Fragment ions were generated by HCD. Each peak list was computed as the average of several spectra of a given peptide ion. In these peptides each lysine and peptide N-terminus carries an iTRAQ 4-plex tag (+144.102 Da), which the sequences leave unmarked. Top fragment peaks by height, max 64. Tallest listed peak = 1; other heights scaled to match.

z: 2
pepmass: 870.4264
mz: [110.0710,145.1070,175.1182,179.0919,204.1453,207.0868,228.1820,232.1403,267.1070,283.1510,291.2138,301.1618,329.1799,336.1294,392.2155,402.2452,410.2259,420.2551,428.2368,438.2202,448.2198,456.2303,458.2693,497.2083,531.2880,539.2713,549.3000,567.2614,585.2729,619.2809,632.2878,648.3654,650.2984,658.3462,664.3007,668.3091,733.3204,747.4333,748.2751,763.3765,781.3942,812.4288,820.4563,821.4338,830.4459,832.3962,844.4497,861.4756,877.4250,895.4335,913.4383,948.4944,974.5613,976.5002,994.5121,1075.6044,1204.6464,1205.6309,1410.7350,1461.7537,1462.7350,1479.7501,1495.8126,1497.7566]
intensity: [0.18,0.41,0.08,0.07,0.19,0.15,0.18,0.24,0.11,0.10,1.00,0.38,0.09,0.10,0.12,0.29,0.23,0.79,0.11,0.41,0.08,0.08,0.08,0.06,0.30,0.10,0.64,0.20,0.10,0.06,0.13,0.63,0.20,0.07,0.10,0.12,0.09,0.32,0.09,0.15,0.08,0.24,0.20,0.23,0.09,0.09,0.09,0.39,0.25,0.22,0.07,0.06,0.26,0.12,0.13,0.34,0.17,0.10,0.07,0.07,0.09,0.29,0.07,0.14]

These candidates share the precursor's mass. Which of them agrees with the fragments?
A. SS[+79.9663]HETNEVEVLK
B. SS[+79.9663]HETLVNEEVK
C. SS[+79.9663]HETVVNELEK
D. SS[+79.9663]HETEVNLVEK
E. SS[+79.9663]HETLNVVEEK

Answer E: SS[+79.9663]HETLNVVEEK.

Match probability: 98%
Peak identities:
  110.0710 imm(H)
  145.1070 cleaved tag
  204.1453 a1
  232.1403 b1
  267.1070 int HE
  291.2138 y1
  301.1618 b2-H3PO4
  329.1799 int TLN
  402.2452 y2-H2O
  420.2551 y2
  438.2202 b3-H3PO4
  448.2198 b7-H3PO4++
  497.2083 b7++
  531.2880 y3-H2O
  549.3000 y3
  567.2614 b4-H3PO4
  648.3654 y4
  668.3091 b5-H3PO4
  747.4333 y5
  748.2751 b5-H2O
  781.3942 b6-H3PO4
  821.4338 precursor-H3PO4++
  844.4497 y6-NH3
  861.4756 y6
  895.4335 b7-H3PO4
  974.5613 y7
  994.5121 b8-H3PO4
  1075.6044 y8
  1204.6464 y9
  1205.6309 y9 isotope
  1410.7350 y11-H3PO4